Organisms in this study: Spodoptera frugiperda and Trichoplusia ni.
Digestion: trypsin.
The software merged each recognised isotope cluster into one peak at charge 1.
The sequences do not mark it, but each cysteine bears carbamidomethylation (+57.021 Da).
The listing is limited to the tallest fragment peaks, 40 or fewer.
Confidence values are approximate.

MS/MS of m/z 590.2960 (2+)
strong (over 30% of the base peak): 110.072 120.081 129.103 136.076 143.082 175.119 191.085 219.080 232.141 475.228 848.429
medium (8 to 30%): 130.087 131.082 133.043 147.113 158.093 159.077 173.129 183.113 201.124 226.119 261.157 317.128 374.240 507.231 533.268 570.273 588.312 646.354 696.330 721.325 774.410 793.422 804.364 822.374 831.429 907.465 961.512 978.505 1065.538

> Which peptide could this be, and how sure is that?
SMLGTCGVLNK [0.99]

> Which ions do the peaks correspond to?
y1	147.113
y2	261.157
y3	374.240
y8	848.429
y9	961.512
b2	219.080
y1-18	129.103
y1-17	130.087
a2	191.085
CGV internal	317.128
C(cam) immonium	133.043

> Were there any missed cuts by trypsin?
Missed cleavages: none.

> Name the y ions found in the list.
y1, y2, y3, y8 and y9.

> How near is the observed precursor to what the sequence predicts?
Theory gives m/z 590.2967; the error is then -1.1 ppm.